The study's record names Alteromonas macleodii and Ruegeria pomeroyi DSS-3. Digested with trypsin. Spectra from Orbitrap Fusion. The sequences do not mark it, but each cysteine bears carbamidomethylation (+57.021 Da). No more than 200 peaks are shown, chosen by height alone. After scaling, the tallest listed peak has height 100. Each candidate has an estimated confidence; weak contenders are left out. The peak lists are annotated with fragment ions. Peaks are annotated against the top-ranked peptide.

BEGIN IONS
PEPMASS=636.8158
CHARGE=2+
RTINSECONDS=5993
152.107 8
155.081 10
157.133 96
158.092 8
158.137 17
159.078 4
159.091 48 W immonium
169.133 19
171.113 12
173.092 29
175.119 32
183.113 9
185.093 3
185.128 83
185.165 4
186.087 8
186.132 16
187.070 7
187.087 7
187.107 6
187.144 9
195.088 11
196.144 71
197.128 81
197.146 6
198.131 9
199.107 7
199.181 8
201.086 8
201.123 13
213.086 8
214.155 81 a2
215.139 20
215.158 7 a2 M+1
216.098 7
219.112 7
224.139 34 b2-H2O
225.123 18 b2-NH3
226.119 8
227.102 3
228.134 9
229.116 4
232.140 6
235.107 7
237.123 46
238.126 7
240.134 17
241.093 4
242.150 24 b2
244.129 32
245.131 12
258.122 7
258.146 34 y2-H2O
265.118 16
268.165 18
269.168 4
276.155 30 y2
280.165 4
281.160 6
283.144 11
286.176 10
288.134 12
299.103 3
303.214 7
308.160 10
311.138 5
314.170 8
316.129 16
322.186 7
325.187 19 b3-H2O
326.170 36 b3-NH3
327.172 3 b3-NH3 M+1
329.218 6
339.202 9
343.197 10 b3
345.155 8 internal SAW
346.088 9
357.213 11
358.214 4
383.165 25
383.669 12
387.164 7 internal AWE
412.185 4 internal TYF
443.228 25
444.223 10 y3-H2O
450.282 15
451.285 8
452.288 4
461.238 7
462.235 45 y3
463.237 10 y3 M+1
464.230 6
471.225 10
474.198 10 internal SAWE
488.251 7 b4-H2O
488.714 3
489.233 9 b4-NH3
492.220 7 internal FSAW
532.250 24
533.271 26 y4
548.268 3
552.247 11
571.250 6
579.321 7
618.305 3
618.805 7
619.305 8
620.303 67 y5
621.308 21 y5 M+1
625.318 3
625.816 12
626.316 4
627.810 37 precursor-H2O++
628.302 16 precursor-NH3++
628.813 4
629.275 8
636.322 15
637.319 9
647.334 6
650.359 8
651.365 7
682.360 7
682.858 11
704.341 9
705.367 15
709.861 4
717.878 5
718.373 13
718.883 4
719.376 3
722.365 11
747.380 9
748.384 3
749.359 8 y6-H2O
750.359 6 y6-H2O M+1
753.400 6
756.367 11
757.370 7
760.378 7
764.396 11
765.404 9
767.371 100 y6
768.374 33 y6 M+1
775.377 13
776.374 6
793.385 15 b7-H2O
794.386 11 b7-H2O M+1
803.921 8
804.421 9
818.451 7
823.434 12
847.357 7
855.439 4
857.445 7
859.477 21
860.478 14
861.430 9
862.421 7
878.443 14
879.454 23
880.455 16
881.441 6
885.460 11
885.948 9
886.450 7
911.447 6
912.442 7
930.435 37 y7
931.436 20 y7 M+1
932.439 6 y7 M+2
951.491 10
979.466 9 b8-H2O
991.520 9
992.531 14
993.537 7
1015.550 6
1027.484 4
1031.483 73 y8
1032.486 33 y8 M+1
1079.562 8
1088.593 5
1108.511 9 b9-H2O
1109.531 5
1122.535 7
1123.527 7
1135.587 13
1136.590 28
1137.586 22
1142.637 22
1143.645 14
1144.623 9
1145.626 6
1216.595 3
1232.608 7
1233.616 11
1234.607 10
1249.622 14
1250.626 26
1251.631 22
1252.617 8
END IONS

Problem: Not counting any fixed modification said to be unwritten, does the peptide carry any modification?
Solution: Nope.

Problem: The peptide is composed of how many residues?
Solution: The peptide is 10 residues long.

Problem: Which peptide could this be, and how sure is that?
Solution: QLTYFSAWEK [99%]

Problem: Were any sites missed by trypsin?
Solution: Zero missed sites.

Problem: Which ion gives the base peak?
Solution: The signal at m/z 767.371 is annotated y6: the last 6 residues (FSAWEK), charge 1+.

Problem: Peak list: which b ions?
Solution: b2 and b3.

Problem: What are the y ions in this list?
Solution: y2, y3, y4, y5, y6, y7 and y8.